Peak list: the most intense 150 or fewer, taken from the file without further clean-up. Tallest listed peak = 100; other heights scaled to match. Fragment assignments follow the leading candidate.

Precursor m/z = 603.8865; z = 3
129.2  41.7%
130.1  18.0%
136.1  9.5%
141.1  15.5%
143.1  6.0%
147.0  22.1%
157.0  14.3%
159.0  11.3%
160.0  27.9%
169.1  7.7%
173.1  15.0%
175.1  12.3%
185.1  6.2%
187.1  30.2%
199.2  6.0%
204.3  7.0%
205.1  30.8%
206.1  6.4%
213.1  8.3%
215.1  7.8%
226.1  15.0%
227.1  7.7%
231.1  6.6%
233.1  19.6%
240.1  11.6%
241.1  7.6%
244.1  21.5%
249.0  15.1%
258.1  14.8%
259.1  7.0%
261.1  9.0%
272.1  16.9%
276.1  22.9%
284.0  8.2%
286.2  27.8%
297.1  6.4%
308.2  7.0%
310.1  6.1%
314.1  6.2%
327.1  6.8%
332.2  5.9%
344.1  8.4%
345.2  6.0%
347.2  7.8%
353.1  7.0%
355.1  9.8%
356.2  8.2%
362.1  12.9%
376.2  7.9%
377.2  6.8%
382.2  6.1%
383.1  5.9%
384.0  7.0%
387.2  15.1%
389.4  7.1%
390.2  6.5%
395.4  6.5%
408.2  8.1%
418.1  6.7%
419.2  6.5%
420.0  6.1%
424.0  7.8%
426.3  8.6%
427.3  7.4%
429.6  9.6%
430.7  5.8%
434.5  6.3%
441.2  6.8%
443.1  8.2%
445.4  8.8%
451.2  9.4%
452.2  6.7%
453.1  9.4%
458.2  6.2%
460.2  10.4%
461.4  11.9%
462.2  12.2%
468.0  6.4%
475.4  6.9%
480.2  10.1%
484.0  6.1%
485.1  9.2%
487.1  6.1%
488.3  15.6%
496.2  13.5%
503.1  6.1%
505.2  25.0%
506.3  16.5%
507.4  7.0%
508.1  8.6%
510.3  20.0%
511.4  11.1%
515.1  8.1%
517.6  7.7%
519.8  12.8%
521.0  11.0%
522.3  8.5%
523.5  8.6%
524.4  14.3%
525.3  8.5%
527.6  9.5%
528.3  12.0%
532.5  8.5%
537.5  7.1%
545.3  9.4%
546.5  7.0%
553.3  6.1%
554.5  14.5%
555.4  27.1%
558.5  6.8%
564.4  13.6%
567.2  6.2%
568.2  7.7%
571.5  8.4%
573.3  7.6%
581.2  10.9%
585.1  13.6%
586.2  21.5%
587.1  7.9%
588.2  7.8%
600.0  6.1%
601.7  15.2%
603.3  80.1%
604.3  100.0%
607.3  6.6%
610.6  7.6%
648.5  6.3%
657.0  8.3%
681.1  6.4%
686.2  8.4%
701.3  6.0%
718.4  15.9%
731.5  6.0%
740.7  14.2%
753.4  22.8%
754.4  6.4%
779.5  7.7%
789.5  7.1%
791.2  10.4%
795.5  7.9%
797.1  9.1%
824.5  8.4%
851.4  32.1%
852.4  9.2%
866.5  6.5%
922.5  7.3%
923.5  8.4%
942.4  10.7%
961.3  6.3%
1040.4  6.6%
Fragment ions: 205.1 [a2] | 555.4 [b9++] | 276.1 [y2] | 147.0 [y1] | 233.1 [b2] | 571.5 [precursor-H3PO4+++] | 789.5 [y12++] | 701.3 [y5]
Suggested sequence: MTMEEEDKDS[+79.9663]EEEK (99%)
Elemental formula: C67H109N16O36PS2
Monoisotopic mass: 1808.6369 Da
Mass error: +0.4 ppm
Explained intensity: 8%
Protein: Ubiquitin carboxyl-terminal hydrolase 16 (Usp16, Q99LG0)
Protein positions: 405-418
Species: Mus musculus

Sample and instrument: The sample was prepared from Mus musculus. Data were collected on Orbitrap Fusion Lumos. MS2 resolution: low (0.5 m/z tolerance).